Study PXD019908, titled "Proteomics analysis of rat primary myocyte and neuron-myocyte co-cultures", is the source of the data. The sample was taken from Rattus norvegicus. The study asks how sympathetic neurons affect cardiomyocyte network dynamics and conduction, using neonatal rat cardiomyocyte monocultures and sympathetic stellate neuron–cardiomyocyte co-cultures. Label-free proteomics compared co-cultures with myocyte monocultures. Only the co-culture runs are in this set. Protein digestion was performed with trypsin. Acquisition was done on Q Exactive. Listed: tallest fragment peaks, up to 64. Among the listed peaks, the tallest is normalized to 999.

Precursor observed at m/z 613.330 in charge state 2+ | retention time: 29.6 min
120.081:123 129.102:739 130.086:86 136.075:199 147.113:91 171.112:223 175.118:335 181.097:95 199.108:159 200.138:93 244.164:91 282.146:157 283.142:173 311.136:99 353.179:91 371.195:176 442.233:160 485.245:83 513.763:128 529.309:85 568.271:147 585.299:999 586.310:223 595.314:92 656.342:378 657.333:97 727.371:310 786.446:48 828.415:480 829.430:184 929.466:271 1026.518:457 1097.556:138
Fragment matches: 171.112 (internal-PT-CO), 175.118 (y1), 181.097 (internal-PT-H2O), 199.108 (internal-PT), 200.138 (b2), 282.146 (internal-PPS), 353.179 (internal-APPS), 513.763 (y10++), 568.271 (y5-NH3), 585.299 (y5), 727.371 (y7), 828.415 (y8), 929.466 (y9), 1026.518 (y10), 1097.556 (y11)
Peptide matches:
- KAPTTAAPPSER	almost certain
Modifications: none
Chemical formula: C52H88N16O18
Monoisotopic mass: 1224.6463 Da
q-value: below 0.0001
Taxon: Rattus norvegicus
Residues the ladder does not order: P8-E11